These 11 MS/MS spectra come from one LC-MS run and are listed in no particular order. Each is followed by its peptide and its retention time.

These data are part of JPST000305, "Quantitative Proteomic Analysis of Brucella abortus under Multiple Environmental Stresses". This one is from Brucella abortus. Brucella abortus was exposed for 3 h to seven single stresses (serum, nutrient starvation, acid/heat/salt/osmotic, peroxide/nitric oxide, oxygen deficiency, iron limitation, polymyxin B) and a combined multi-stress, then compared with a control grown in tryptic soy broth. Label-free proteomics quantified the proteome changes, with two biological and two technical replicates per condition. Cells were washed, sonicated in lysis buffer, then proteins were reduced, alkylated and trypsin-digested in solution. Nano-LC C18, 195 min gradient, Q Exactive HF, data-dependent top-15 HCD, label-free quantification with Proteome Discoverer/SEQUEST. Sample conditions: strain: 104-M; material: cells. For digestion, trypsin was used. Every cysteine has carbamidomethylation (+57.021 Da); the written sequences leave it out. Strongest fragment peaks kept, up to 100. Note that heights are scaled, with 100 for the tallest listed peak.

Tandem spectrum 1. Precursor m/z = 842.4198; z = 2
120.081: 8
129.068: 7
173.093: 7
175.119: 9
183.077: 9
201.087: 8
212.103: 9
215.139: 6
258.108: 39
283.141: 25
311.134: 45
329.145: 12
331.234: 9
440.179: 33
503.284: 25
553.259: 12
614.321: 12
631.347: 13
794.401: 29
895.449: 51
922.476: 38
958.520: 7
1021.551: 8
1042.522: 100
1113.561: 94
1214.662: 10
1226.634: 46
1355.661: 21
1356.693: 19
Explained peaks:
| m/z | ion |
|---|---|
| 331.234 | y3+ +ALK |
| 503.284 | y5+ +GD |
| 631.347 | y6+ +Q |
| 794.401 | y7+ +Y |
| 895.449 | y8+ +T |
| 1042.522 | y9+ +F |
| 1113.561 | y10+ +A |
| 1226.634 | y11+ +L |
| 1355.661 | y12+ +E |
| 201.087 | b2+ +EA |
| 258.108 | b3+ +G |
| 329.145 | b4+ +A |
| 614.321 | y6-NH3+ |
| 183.077 | b2-H2O+ |
| 311.134 | b4-H2O+ |
| 440.179 | b5-H2O+ |
| 553.259 | b6-H2O+ |
| 173.093 | a2+ |
| 129.068 | int. AG |
| 120.081 | imm F |
Proposed peptides:
* EAGAELAFTYQGDALK 99%
Retention time: 54.8 min

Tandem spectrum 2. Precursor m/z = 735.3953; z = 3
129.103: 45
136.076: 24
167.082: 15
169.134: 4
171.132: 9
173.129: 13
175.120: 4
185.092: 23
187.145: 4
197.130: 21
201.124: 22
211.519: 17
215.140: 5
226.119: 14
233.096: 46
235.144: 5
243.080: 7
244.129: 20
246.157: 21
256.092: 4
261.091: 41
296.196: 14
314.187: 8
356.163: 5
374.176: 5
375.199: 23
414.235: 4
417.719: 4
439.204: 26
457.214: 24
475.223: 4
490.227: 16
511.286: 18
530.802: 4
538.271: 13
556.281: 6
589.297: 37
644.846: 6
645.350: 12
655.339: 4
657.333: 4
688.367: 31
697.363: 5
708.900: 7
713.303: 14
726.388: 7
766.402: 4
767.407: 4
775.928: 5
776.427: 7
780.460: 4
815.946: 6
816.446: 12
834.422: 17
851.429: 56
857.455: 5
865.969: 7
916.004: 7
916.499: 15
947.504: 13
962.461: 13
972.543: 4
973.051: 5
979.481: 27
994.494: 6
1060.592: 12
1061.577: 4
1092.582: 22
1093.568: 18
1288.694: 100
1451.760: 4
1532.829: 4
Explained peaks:
| m/z | ion |
|---|---|
| 175.120 | y1+ +R |
| 246.157 | y2+ +A |
| 375.199 | y3+ +E |
| 490.227 | y4+ +D |
| 589.297 | y5+ +V |
| 688.367 | y6+ +V |
| 851.429 | y7+ +Y |
| 979.481 | y8+ +Q |
| 1092.582 | y9+ +I |
| 1288.694 | y11+ +PV |
| 644.846 | y11++ |
| 708.900 | y12++ +K |
| 766.402 | y13++ +D |
| 815.946 | y14++ +V |
| 916.004 | y16++ +TV |
| 972.543 | y17++ +L |
| 261.091 | b2+ +EM |
| 374.176 | b3+ +L |
| 475.223 | b4+ +T |
| 962.461 | y8-NH3+ |
| 538.271 | y9-NH3++ |
| 243.080 | b2-H2O+ |
| 356.163 | b3-H2O+ |
| 457.214 | b4-H2O+ |
| 556.281 | b5-H2O+ |
| 233.096 | a2+ |
| 169.134 | int. PV-CO |
| 173.129 | int. TV-CO |
| 187.145 | int. LT-CO |
| 197.130 | int. PV |
| 201.124 | int. TV |
| 215.140 | int. LT |
| 244.129 | int. DK |
| 136.076 | imm Y |
| 816.446 | y14++ iso1 |
| 916.499 | y16++ iso1 |
| 973.051 | y17++ iso1 |
Proposed peptides:
* EMLTVVDKPVIQYVVDEAR 99%
Retention time: 67.1 min

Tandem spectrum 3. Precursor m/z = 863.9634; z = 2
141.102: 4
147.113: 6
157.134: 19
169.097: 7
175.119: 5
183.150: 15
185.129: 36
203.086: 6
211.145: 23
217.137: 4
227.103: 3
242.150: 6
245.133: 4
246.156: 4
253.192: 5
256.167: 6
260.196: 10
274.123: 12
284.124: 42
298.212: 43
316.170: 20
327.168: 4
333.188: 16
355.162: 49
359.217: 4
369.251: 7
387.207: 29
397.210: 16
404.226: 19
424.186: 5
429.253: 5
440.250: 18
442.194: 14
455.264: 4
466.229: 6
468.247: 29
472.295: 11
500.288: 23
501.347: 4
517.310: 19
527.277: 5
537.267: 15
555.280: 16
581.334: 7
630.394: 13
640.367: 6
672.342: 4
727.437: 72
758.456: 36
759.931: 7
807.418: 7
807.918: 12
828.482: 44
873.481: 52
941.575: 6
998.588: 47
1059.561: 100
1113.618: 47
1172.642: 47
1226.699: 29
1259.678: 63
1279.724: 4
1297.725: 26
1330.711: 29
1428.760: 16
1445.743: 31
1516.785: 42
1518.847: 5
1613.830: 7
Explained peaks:
| m/z | ion |
|---|---|
| 175.119 | y1+ +R |
| 246.156 | y2+ +A |
| 333.188 | y3+ +S |
| 404.226 | y4+ +A |
| 517.310 | y5+ +L |
| 630.394 | y6+ +L |
| 758.456 | y7+ +Q |
| 873.481 | y8+ +D |
| 1059.561 | y9+ +W |
| 1172.642 | y10+ +L |
| 1259.678 | y11+ +S |
| 1330.711 | y12+ +A |
| 1445.743 | y13+ +D |
| 1516.785 | y14+ +A |
| 1613.830 | y15+ +P |
| 807.418 | y15++ |
| 211.145 | b2+ +LP |
| 397.210 | b4+ +AD |
| 468.247 | b5+ +A |
| 555.280 | b6+ +S |
| 500.288 | y5-NH3+ |
| 537.267 | b6-H2O+ |
| 183.150 | a2+ |
| 440.250 | a5+ |
| 141.102 | int. PA-CO |
| 169.097 | int. PA |
| 242.150 | int. QL |
| 284.124 | int. PAD |
| 355.162 | int. PADA |
| 442.194 | int. PADAS |
| 807.918 | y15++ iso1 |
Proposed peptides:
* LPADASLWDQLLASAR 99%
Probably co-isolated: ALIMALDGLTPEQILK, charge 2, m/z 863.50; its peaks: y1+ 147.113, b2+ 185.129, y2+ 260.196, b3+ 298.212, b4+ 429.253, y6+ 727.437, y7+ 828.482, y8+ 941.575, y9+ 998.588, y10+ 1113.618, y11+ 1226.699
Retention time: 75.0 min

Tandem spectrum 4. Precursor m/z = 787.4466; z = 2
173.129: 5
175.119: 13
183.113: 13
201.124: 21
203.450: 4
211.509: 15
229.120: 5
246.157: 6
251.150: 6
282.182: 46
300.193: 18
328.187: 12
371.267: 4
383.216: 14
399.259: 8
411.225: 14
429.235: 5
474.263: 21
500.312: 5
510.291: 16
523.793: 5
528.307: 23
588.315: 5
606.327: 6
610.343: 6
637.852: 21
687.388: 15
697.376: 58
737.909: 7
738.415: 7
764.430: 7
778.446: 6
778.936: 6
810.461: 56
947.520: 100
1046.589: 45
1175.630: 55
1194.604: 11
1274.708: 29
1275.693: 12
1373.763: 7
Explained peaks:
| m/z | ion |
|---|---|
| 175.119 | y1+ +R |
| 246.157 | y2+ +A |
| 383.216 | y3+ +H |
| 610.343 | y5+ +NI |
| 697.376 | y6+ +S |
| 810.461 | y7+ +L |
| 947.520 | y8+ +H |
| 474.263 | y8++ |
| 1046.589 | y9+ +V |
| 523.793 | y9++ |
| 1175.630 | y10+ +E |
| 588.315 | y10++ |
| 1274.708 | y11+ +V |
| 637.852 | y11++ |
| 1373.763 | y12+ +V |
| 687.388 | y12++ |
| 737.909 | y13++ +T |
| 201.124 | b2+ +VT |
| 300.193 | b3+ +V |
| 399.259 | b4+ +V |
| 528.307 | b5+ +E |
| 764.430 | b7+ +VH |
| 183.113 | b2-H2O+ |
| 282.182 | b3-H2O+ |
| 510.291 | b5-H2O+ |
| 173.129 | a2+ |
| 371.267 | a4+ |
| 500.312 | a5+ |
| 778.446 | parent-H2O++ |
| 778.936 | parent-NH3++ |
| 229.120 | int. VE |
| 251.150 | int. HL |
| 328.187 | int. VVE |
| 429.235 | int. TVVE |
| 738.415 | y13++ iso1 |
Proposed peptides:
* VTVVEVHLSNIHAR 99%
Retention time: 39.6 min

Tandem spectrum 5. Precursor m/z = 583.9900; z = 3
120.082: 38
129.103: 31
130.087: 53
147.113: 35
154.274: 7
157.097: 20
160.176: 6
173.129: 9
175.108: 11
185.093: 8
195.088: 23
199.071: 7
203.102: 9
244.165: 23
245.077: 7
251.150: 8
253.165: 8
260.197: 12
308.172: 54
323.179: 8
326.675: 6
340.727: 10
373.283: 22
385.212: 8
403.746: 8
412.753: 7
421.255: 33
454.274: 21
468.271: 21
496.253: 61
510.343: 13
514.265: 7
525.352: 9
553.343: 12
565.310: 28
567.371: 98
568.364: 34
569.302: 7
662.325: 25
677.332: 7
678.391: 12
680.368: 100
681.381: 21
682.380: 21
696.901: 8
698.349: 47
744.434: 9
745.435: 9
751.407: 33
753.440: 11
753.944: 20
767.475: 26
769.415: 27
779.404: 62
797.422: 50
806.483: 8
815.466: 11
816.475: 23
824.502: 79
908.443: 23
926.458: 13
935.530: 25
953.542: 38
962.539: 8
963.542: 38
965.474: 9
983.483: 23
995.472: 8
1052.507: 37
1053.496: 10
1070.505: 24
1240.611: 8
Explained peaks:
| m/z | ion |
|---|---|
| 147.113 | y1+ +K |
| 260.197 | y2+ +L |
| 373.283 | y3+ +L |
| 510.343 | y4+ +H |
| 567.371 | y5+ +G |
| 340.727 | y6++ +I |
| 767.475 | y7+ +S |
| 824.502 | y8+ +G |
| 412.753 | y8++ |
| 953.542 | y9+ +E |
| 696.901 | y13++ |
| 753.440 | y14++ +I |
| 245.077 | b2+ +ED |
| 514.265 | b4+ +IR |
| 698.349 | b6+ +PS |
| 797.422 | b7+ +V |
| 926.458 | b8+ +E |
| 983.483 | b9+ +G |
| 1070.505 | b10+ +S |
| 1240.611 | b12+ +IG |
| 129.103 | y1-H2O+ |
| 130.087 | y1-NH3+ |
| 806.483 | y8-H2O+ |
| 403.746 | y8-H2O++ |
| 935.530 | y9-H2O+ |
| 468.271 | y9-H2O++ |
| 744.434 | y14-H2O++ |
| 496.253 | b4-H2O+ |
| 779.404 | b7-H2O+ |
| 908.443 | b8-H2O+ |
| 965.474 | b9-H2O+ |
| 1052.507 | b10-H2O+ |
| 1053.496 | b10-NH3+ |
| 769.415 | a7+ |
| 157.097 | int. PS-CO |
| 185.093 | int. PS |
| 195.088 | int. GH |
| 251.150 | int. HL |
| 308.172 | int. IGH |
| 421.255 | int. IGHL |
| 454.274 | int. IRPS |
Proposed peptides:
* EDIRPSVEGSIGHLLK 99%
Retention time: 51.4 min

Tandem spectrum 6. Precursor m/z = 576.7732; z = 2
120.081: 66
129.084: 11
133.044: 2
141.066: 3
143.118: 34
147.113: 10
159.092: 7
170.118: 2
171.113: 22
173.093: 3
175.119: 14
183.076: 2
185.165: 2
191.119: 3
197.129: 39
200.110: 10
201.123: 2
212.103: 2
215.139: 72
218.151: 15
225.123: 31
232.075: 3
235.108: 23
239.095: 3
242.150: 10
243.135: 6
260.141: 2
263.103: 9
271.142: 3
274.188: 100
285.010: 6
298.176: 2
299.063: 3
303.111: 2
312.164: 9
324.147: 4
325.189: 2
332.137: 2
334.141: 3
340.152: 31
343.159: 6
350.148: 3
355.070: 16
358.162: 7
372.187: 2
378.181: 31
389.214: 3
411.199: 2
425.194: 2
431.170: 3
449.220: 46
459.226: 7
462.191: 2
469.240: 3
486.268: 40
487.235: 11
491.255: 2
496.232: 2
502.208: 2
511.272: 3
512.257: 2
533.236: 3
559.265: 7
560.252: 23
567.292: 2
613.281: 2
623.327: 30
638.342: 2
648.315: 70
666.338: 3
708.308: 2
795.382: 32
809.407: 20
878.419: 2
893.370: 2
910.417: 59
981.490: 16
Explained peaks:
| m/z | ion |
|---|---|
| 147.113 | y1+ +K |
| 218.151 | y2+ +A |
| 378.181 | y3+ +C |
| 449.220 | y4+ +A |
| 648.315 | y6+ +AQ |
| 795.382 | y7+ +F |
| 910.417 | y8+ +D |
| 512.257 | y9++ +L |
| 243.135 | b2+ +EL |
| 358.162 | b3+ +D |
| 201.123 | y2-NH3+ |
| 560.252 | y5-NH3+ |
| 225.123 | b2-H2O+ |
| 340.152 | b3-H2O+ |
| 215.139 | a2+ |
| 232.075 | int. AC |
| 235.108 | int. DF-CO |
| 263.103 | int. DF |
| 271.142 | int. AQA |
| 303.111 | int. ACA |
| 334.141 | int. DFA |
| 431.170 | int. AQAC |
| 120.081 | imm F |
| 133.044 | imm C(cam) |
Proposed peptides:
* ELDFAQACAK 99%
Probably co-isolated: GIATWHPDVR, charge 2, m/z 576.30; its peaks: b2+ 171.113, y1+ 175.119, b3+ 242.150, y2+ 274.188, y3+ 389.214, y4+ 486.268, y5+ 623.327, b6+ 666.338, y6+ 809.407, b8+ 878.419, y8+ 981.490
Retention time: 38.1 min

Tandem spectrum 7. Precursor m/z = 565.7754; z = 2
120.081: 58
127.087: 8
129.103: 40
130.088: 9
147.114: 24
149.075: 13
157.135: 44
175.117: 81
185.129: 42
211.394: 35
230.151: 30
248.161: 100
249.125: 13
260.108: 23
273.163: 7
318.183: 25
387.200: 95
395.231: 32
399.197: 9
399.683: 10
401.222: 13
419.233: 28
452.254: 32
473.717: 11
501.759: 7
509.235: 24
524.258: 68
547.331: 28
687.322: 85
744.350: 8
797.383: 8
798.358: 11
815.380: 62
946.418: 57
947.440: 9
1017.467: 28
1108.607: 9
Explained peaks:
| m/z | ion |
|---|---|
| 175.117 | y1+ +R |
| 387.200 | y3+ +PD |
| 524.258 | y4+ +H |
| 687.322 | y5+ +Y |
| 815.380 | y6+ +Q |
| 946.418 | y7+ +M |
| 473.717 | y7++ |
| 1017.467 | y8+ +A |
| 509.235 | y8++ |
| 185.129 | b2+ +LA |
| 744.350 | b6+ |
| 798.358 | y6-NH3+ |
| 399.683 | y6-NH3++ |
| 157.135 | a2+ |
| 260.108 | int. MQ |
Proposed peptides:
* LAMQYHPDR 99%
Retention time: 24.7 min

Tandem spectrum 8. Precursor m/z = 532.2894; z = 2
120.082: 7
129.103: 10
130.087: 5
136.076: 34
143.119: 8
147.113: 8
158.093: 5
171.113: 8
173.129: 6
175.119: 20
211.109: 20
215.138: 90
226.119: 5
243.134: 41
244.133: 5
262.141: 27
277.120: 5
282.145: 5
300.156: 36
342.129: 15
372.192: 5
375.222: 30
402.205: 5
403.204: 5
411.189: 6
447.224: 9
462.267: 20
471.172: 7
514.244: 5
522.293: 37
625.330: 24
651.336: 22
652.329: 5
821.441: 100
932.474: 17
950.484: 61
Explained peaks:
| m/z | ion |
|---|---|
| 147.113 | y1+ +K |
| 262.141 | y2+ +D |
| 375.222 | y3+ +L |
| 522.293 | y4+ +F |
| 651.336 | y5+ +E |
| 821.441 | y7+ +GL |
| 950.484 | y8+ +E |
| 243.134 | b2+ +IE |
| 300.156 | b3+ +G |
| 129.103 | y1-H2O+ |
| 130.087 | y1-NH3+ |
| 932.474 | y8-H2O+ |
| 282.145 | b3-H2O+ |
| 215.138 | a2+ |
| 143.119 | int. GL-CO |
| 171.113 | int. GL |
| 277.120 | int. EF |
| 447.224 | int. GLEF |
| 120.082 | imm F |
Proposed peptides:
* IEGLEFLDK 99%
Retention time: 58.4 min

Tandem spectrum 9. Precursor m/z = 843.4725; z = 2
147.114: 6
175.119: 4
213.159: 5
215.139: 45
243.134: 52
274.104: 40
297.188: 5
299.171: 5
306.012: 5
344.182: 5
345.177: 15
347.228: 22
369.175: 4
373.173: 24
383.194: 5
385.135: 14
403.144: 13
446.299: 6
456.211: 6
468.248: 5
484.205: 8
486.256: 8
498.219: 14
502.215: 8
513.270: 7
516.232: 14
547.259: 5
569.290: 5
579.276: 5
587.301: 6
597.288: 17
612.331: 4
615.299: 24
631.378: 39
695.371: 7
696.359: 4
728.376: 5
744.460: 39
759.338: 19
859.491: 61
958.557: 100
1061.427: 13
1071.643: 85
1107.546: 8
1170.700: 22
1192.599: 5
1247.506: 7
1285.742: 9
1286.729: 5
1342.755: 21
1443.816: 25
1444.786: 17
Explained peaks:
| m/z | ion |
|---|---|
| 147.114 | y1+ +K |
| 347.228 | y3+ +TV |
| 446.299 | y4+ +V |
| 631.378 | y6+ +GQ |
| 744.460 | y7+ +I |
| 859.491 | y8+ +D |
| 958.557 | y9+ +V |
| 1071.643 | y10+ +I |
| 1170.700 | y11+ +V |
| 1285.742 | y12+ +D |
| 1342.755 | y13+ +G |
| 1443.816 | y14+ +T |
| 243.134 | b2+ +IE |
| 344.182 | b3+ +T |
| 516.232 | b5+ +GD |
| 615.299 | b6+ +V |
| 728.376 | b7+ +I |
| 383.194 | b4-H2O+ |
| 498.219 | b5-H2O+ |
| 597.288 | b6-H2O+ |
| 215.139 | a2+ |
| 587.301 | a6+ |
| 213.159 | int. VI |
| 274.104 | int. TGD |
| 299.171 | int. IGQ |
| 373.173 | int. TGDV |
| 403.144 | int. ETGD |
Proposed peptides:
* IETGDVIVDIGQVTVK 99%
Retention time: 62.4 min

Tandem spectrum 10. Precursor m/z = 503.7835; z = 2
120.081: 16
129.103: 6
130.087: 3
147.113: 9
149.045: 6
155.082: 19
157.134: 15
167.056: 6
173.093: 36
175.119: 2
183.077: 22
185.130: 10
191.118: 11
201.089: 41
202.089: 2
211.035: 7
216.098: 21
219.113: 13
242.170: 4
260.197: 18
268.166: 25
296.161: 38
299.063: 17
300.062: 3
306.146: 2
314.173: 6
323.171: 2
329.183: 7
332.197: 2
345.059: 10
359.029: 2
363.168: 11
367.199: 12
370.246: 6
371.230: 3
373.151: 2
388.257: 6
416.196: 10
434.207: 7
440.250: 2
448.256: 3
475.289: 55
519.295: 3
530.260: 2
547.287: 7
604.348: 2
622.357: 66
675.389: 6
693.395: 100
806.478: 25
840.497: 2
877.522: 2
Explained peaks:
| m/z | ion |
|---|---|
| 147.113 | y1+ +K |
| 260.197 | y2+ +L |
| 388.257 | y3+ +Q |
| 475.289 | y4+ +S |
| 622.357 | y5+ +F |
| 693.395 | y6+ +A |
| 806.478 | y7+ +I |
| 877.522 | y8+ +A |
| 201.089 | b2+ +EA |
| 314.173 | b3+ +I |
| 129.103 | y1-H2O+ |
| 130.087 | y1-NH3+ |
| 370.246 | y3-H2O+ |
| 371.230 | y3-NH3+ |
| 604.348 | y5-H2O+ |
| 675.389 | y6-H2O+ |
| 183.077 | b2-H2O+ |
| 296.161 | b3-H2O+ |
| 367.199 | b4-H2O+ |
| 173.093 | a2+ |
| 157.134 | int. AI-CO |
| 185.130 | int. AI |
| 191.118 | int. AF-CO |
| 216.098 | int. SQ |
| 219.113 | int. AF |
| 306.146 | int. AFS |
| 329.183 | int. SQL |
| 332.197 | int. IAF |
| 363.168 | int. FSQ |
| 434.207 | int. AFSQ |
| 120.081 | imm F |
Proposed peptides:
* EAIAFSQLK 99%
Retention time: 45.0 min

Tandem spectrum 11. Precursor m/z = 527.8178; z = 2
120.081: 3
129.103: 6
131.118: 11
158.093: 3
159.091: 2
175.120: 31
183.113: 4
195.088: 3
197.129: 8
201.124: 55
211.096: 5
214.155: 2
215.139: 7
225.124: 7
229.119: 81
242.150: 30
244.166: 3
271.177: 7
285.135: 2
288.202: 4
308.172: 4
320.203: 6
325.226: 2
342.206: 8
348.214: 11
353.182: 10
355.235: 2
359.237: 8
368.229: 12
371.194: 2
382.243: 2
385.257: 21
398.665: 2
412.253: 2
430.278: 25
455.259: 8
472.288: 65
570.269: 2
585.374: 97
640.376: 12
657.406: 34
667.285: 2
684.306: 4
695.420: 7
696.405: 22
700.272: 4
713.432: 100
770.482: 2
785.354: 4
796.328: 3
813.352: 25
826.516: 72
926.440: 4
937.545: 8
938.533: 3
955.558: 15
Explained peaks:
| m/z | ion |
|---|---|
| 175.120 | y1+ +R |
| 288.202 | y2+ +L |
| 385.257 | y3+ +P |
| 472.288 | y4+ +S |
| 585.374 | y5+ +I |
| 713.432 | y6+ +Q |
| 826.516 | y7+ +I |
| 955.558 | y8+ +E |
| 229.119 | b2+ +VE |
| 342.206 | b3+ +I |
| 158.093 | y1-NH3+ |
| 271.177 | y2-NH3+ |
| 368.229 | y3-NH3+ |
| 455.259 | y4-NH3+ |
| 695.420 | y6-H2O+ |
| 696.405 | y6-NH3+ |
| 348.214 | y6-H2O++ |
| 937.545 | y8-H2O+ |
| 938.533 | y8-NH3+ |
| 201.124 | a2+ |
| 214.155 | int. IQ-CO |
| 242.150 | int. IQ |
| 353.182 | int. EIQ-H2O |
| 355.235 | int. IQI |
| 371.194 | int. EIQ |
Proposed peptides:
* VEIQISPLR 99%
Retention time: 49.0 min